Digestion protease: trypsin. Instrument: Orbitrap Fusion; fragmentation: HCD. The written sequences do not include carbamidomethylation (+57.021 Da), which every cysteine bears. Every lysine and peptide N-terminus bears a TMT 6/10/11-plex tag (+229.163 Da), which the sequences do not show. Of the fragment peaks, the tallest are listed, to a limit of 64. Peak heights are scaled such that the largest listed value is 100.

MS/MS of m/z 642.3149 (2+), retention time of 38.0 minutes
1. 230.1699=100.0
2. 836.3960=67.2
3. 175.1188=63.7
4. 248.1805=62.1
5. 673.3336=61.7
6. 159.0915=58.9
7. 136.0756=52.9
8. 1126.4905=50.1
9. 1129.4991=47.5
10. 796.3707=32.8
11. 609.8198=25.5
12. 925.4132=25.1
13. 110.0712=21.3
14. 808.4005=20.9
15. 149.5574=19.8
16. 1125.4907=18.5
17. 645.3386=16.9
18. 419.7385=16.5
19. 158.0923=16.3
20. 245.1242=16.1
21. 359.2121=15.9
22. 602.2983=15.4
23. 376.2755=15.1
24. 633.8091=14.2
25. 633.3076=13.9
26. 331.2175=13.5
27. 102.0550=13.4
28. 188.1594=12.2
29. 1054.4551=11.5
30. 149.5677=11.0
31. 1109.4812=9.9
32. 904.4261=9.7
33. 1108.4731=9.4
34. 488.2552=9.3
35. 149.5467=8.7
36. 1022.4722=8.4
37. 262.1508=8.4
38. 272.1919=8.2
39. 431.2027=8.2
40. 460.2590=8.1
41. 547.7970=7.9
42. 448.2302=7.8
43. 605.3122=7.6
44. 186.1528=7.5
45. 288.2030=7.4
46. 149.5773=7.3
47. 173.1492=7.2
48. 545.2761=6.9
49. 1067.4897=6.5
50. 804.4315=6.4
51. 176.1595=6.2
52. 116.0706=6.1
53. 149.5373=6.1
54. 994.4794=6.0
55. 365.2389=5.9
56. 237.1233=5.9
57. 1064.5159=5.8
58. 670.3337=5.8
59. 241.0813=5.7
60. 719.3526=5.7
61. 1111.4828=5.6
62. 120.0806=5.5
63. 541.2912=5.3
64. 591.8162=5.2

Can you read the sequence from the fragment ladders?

Given a precursor m/z of 642.3149 and a charge of 2+, the neutral mass equals 1282.615 Da.

y ladder (C-terminus first), start = water + proton (19.018):
y1 175.1188: +156.1010 = R
y2 262.1508: +87.0320 = S
y3 448.2302: +186.0794 = W
y 796.3707: +348.1405 = a gap (residues unknown)
y 925.4132: +129.0425 = E
End of the y ladder to MH+: 358.21 = E with the terminal +229.16

Start at 1.007 (a proton) and follow the b series from the N-terminus:
b1 359.2121: +358.2048 = E with the terminal +229.16
b2 488.2552: +129.0431 = E
b3 545.2761: +57.0209 = G
b4 602.2983: +57.0222 = G
b5 673.3336: +71.0353 = A
b6 836.3960: +163.0624 = Y
b7 1022.4722: +186.0762 = W
Subtracting water and the last b ion from MH+: 243.14 = a gap that may be R + S (this step gives no order)

Answer: the peptide is EEGGAYWSR, with calculated mass 1282.615 Da.

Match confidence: confident
Fragment ions:
102.0550	E immonium
136.0756	Y immonium
158.0923	y1-NH3
159.0915	W immonium
175.1188	y1
230.1699	intact tag
245.1242	y2-NH3
262.1508	y2
331.2175	a1
359.2121	b1
431.2027	y3-NH3
448.2302	y3
460.2590	a2
488.2552	b2
545.2761	b3
602.2983	b4
633.3076	precursor-H2O 2+
633.8091	precursor-H2O 2+ M+1
645.3386	a5
673.3336	b5
796.3707	y7
808.4005	a6
836.3960	b6
925.4132	y8
994.4794	a7
1022.4722	b7